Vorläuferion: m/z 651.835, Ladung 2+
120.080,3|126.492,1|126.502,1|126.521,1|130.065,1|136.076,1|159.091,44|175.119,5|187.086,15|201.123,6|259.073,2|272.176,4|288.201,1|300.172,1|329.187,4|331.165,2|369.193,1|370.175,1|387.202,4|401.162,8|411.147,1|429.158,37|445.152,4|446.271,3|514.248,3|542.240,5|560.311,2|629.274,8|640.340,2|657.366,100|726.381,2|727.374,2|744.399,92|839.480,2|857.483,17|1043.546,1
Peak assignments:
159.091: W immonium
175.119: y(1)
201.123: int LS
272.176: int WL-CO
288.201: y(2)
300.172: int WL
329.187: y(6)^2
369.193: int WLS-H2O
387.202: int WLS
429.158: b(3)-NH3
446.271: y(4)
542.240: b(4)-NH3
560.311: y(5)
629.274: b(5)-NH3
640.340: y(6)-NH3
657.366: y(6)
726.381: y(7)-H2O
727.374: y(7)-NH3
744.399: y(7)
857.483: y(8)
First choice: QMWLSPNGTIR 0.99
Modifications: none
Chemical formula: C57H91N17O16S
Cleavages seen: 7 of 10
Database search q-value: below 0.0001
Protein: Isocitrate dehydrogenase [NADP] (SMACR_06282, A0A8S8ZWI8)
Location: 142-152
Organism: Sordaria macrospora

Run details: Source organism: Sordaria macrospora. Recorded for this sample: strain: R19027 (wild type); genotype: wild type; genome: PRJNA391581; material: mycelium; time: 7 days; medium: BMM liquid medium; method: trypsin digestion, pH 8. Proteins were digested with trypsin.